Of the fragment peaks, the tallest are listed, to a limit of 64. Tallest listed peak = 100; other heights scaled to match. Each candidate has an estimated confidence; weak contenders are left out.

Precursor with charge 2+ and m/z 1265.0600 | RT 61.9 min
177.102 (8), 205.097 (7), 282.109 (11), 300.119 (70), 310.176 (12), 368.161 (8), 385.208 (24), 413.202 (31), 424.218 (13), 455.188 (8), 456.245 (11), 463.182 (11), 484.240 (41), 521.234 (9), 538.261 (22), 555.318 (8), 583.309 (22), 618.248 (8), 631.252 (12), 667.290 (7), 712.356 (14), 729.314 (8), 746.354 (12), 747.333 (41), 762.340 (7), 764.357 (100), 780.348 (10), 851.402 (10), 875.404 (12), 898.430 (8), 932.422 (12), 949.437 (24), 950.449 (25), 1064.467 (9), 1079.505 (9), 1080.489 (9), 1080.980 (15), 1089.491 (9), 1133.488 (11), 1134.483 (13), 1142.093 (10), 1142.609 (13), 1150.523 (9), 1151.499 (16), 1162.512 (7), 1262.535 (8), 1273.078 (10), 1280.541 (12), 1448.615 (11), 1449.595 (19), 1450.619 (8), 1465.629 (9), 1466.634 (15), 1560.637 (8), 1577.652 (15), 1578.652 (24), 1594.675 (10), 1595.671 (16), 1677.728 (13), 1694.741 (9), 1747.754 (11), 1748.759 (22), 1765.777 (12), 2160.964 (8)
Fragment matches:
310.176	y2 +YK
424.218	y3 +N
538.261	y4 +N
764.357	y6 +PE
949.437	y8 +GQ
1150.523	y10 +SN
1465.629	y12 +WE
1594.675	y13 +E
1466.634	b12
1765.777	b15 +NGQ
521.234	y4-NH3
746.354	y6-H2O
932.422	y8-NH3
1133.488	y10-NH3
1262.535	y11-NH3
1577.652	y13-NH3
1080.489	y19-NH3^2
747.333	b6-H2O
1747.754	b15-H2O
1748.759	b15-NH3
282.109	int PSD-H2O
300.119	int PSD
413.202	int PSDI
455.188	int PENN
463.182	int YPSD
484.240	int PSDIA
583.309	int PSDIAV
618.248	int PENNY
950.449	y8 isotope
1134.483	y10-NH3 isotope
1578.652	y13-NH3 isotope
1595.671	y13 isotope
Call: [Acetyl]-FYPSDIAVEWESNGQPENNYK
ID confidence: highly likely
Modifications: acetylation on the N-terminus; Chemical formula: C114H157N27O39; Error: -3.1 ppm; Intensity explained: 66%; Observed mass: 2528.105 Da; Order not shown by the fragments: F1-V8, W10-E11, G14-Q15, P16-E17, Y20-K21

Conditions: Source species: Homo sapiens. Conditions of this sample: material: serum antibodies; clinical group: pemphigus; extract: desmoglein affinity column unbound fraction; method: LC-MS/MS, Q Exactive Plus. Precursors were fragmented using HCD.